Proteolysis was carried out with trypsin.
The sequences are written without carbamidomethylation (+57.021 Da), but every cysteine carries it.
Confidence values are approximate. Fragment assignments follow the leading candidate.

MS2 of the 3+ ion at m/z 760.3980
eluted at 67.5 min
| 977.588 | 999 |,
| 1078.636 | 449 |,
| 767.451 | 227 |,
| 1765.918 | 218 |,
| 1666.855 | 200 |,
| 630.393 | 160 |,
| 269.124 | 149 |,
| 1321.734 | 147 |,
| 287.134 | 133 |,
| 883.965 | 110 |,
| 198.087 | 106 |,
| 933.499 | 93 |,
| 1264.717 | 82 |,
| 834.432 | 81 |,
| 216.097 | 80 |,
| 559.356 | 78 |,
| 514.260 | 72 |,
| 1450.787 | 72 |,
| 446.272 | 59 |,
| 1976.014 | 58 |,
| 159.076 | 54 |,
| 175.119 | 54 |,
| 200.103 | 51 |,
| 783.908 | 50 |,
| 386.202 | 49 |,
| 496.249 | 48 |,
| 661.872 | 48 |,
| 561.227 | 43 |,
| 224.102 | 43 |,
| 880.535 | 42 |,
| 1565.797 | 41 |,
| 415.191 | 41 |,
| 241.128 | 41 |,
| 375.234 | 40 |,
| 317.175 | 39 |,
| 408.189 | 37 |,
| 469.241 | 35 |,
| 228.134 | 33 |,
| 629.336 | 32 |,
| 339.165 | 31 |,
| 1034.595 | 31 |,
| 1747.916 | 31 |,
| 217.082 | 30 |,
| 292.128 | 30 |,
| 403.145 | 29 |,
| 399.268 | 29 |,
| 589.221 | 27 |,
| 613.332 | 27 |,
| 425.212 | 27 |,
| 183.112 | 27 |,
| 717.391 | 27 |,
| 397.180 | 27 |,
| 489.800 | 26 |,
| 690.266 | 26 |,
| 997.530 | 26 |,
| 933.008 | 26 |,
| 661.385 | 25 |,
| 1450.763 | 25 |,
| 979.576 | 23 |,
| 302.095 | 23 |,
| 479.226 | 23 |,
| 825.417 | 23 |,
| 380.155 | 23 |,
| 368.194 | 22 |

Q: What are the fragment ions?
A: y9+ at 977.588, y10+ at 1078.636, y7+ at 767.451, y16+ at 1765.918, y15+ at 1666.855, y6+ at 630.393, b4-H2O+ at 269.124, y12+ at 1321.734, b4+ at 287.134, b3-H2O+ at 198.087, y11+ at 1264.717, b3+ at 216.097, y5+ at 559.356, b6+ at 514.260, y13+ at 1450.787, y4+ at 446.272, y18-NH3+ at 1976.014, internal AS at 159.076, y1+ at 175.119, internal AQ at 200.103, internal SAQV at 386.202, b6-H2O+ at 496.249, y8+ at 880.535, y14+ at 1565.797, b5+ at 415.191, y3+ at 375.234, internal QV at 228.134, y16-H2O+ at 1747.916, internal TD at 217.082, internal TDEG at 403.145, b7+ at 613.332, b5-H2O+ at 397.180, y17++ at 933.008, internal DEG at 302.095, y15-NH3++ at 825.417

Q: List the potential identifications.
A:
1. GASAQVVTDEGWTPLHALATVR: firm, 99%

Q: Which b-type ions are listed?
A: b3, b4, b5, b6 and b7.

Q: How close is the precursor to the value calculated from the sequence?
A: Theory gives m/z 760.3975; the error is then +0.7 ppm.

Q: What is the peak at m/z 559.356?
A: The annotation at m/z 559.356 is y5+, which stands for the last 5 residues (LATVR), charge 1+.

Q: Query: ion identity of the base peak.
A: The ion y9+ gives the peak at m/z 977.588; it corresponds to the last 9 residues (PLHALATVR), charge 1+.